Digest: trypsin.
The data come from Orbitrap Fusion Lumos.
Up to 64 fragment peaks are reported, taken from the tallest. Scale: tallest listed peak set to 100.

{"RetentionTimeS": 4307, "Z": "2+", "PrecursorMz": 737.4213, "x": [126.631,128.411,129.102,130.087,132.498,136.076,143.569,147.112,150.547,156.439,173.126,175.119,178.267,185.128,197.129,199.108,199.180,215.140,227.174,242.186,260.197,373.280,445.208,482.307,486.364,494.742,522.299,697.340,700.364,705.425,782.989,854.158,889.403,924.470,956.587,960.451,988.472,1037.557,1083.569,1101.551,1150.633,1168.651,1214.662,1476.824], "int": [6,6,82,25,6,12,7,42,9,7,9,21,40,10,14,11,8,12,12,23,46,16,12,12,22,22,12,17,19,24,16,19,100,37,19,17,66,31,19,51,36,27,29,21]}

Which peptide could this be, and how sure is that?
{"KLEM[Oxidation]DAGQVLLLK": "99%"}

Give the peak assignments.
889.403 (b8), 129.102 (y1-H2O), 988.472 (b9), 1101.551 (b10), 260.197 (y2), 147.112 (y1), 1037.557 (b10-CH4SO), 1168.651 (y11-CH4SO), 130.087 (y1-NH3), 705.425 (precursor-CH4SO++), 242.186 (b2), 494.742 (b9++), 486.364 (y4), 956.587 (y9), 373.280 (y3), 445.208 (b8++), 227.174 (int. LL), 199.180 (int. LL-CO)

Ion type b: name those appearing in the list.
b2, b8, b9 and b10.

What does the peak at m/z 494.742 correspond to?
The ion at m/z 494.742 is b9++, corresponding to the first 9 residues (KLEMDAGQV), charge 2+.

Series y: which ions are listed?
y1, y2, y3, y4 and y9.

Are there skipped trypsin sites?
1 left uncut: after K1.